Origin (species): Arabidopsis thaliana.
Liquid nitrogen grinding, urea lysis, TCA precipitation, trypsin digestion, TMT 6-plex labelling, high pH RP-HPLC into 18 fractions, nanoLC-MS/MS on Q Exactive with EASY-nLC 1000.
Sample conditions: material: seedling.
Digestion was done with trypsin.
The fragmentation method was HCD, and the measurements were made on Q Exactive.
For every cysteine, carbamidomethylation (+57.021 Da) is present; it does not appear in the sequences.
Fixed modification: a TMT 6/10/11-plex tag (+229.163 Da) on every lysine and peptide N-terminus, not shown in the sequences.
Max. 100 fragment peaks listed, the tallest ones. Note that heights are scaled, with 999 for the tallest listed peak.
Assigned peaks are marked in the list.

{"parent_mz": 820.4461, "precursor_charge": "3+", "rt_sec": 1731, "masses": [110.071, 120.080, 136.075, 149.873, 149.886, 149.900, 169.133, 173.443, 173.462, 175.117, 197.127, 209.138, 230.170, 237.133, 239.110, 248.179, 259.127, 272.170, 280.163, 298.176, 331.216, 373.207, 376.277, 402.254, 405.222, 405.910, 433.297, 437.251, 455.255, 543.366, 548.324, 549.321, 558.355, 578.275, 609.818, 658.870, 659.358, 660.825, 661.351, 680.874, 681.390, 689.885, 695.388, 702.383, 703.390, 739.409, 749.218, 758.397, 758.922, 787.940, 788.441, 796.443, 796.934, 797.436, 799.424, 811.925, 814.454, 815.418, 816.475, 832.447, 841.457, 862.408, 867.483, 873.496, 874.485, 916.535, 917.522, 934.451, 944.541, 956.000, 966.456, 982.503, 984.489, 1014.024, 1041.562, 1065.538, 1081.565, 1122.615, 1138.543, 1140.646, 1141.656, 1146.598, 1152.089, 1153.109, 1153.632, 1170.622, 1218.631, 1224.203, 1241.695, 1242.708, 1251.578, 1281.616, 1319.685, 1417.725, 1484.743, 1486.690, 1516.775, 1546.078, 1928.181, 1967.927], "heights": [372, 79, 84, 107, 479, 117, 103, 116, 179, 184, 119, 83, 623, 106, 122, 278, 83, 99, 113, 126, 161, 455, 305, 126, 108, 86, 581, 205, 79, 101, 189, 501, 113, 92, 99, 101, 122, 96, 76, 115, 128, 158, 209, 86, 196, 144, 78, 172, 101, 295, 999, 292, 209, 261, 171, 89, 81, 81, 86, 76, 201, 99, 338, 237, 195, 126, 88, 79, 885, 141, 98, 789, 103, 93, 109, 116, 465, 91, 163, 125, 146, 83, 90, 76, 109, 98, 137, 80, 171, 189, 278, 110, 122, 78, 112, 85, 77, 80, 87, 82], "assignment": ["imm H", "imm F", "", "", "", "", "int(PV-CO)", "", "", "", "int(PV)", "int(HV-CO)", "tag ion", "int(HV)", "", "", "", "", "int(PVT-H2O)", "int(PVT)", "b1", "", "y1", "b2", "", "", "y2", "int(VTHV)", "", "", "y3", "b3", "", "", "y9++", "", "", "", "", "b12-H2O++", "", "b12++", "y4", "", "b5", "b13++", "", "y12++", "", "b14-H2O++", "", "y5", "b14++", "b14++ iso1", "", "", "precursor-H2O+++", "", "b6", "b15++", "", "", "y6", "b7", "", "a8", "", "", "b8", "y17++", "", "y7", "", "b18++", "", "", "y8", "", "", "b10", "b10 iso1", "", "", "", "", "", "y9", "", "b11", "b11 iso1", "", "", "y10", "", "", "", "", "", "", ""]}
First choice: TAFPGLGAPVTHVDATFDGK
Posterior probability: 99%
Alternatives: none in contention
Mass error: -4.0 ppm | Cleavages seen: 17 of 19 | Observed mass: 2458.316 Da | Order not shown by the fragments: P4-G5, P9-V10